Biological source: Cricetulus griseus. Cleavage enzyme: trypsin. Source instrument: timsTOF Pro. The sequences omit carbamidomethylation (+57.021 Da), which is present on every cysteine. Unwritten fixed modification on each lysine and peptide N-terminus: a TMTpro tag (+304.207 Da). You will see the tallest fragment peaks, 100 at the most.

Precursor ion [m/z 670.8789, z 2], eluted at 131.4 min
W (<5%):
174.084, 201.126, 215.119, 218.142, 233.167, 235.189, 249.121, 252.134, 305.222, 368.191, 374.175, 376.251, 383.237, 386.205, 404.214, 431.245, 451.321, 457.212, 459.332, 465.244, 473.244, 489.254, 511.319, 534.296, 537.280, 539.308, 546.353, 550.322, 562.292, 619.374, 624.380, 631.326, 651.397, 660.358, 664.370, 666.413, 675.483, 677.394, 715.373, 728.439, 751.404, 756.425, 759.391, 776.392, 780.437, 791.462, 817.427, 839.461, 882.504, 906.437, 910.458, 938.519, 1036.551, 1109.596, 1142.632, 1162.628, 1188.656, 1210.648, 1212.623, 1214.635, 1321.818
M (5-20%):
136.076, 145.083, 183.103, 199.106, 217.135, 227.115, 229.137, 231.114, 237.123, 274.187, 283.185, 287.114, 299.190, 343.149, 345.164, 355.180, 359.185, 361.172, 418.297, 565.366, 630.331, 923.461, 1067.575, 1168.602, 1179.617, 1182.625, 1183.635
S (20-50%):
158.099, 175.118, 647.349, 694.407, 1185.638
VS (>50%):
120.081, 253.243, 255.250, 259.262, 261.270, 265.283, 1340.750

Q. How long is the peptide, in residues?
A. 8 residues long.

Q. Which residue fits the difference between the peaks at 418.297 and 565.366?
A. Difference 147.069, in line with phenylalanine (F) (residue mass 147.068).

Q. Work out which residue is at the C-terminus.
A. R (arginine).

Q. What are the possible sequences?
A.
1. LFEPFEVR | 0.99

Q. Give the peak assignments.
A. 175.118: y1, 274.187: y2, 647.349: y5, 776.392: y6, 923.461: y7, 418.297: b1, 565.366: b2, 694.407: b3, 791.462: b4, 1067.575: b6, 386.205: y3-NH3, 906.437: y7-NH3, 666.413: a3, 1340.750: p, 120.081: immonium F

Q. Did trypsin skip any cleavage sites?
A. Zero missed sites.

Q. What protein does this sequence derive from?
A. Protein THEM6 (Them6, G3I916), residues 113 to 120.

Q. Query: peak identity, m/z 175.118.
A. m/z 175.118: y1, the last residue (R), charge 1+.